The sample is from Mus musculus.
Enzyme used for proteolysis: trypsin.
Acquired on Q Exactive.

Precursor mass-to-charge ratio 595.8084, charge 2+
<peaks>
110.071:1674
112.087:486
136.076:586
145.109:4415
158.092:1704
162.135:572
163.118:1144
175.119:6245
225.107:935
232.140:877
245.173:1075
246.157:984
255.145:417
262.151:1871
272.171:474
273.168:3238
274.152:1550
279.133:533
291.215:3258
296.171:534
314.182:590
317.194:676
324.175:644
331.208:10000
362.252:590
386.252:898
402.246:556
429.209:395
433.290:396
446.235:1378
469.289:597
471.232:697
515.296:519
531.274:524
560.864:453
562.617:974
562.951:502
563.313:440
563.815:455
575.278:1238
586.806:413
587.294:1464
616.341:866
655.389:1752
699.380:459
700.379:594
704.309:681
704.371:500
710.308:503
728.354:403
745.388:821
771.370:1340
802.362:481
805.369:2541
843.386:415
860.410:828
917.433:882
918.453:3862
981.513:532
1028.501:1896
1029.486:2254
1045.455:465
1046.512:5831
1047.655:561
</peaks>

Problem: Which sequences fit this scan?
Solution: [iTRAQ4plex]-QLTEEDGVR (0.99)

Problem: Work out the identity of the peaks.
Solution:
imm. R-NH3 112.087
whole tag 145.109
y1-NH3 158.092
y1 175.119
a1 245.173
b1 273.168
y3-NH3 314.182
y3 331.208
b2 386.252
y4-NH3 429.209
y4 446.235
b3-H2O 469.289
y5 575.278
precursor-H2O 2+ 586.806
precursor-NH3 2+ 587.294
b4 616.341
b5-NH3 728.354
b5 745.388
y7 805.369
b6-NH3 843.386
b6 860.410
b7 917.433
y8 918.453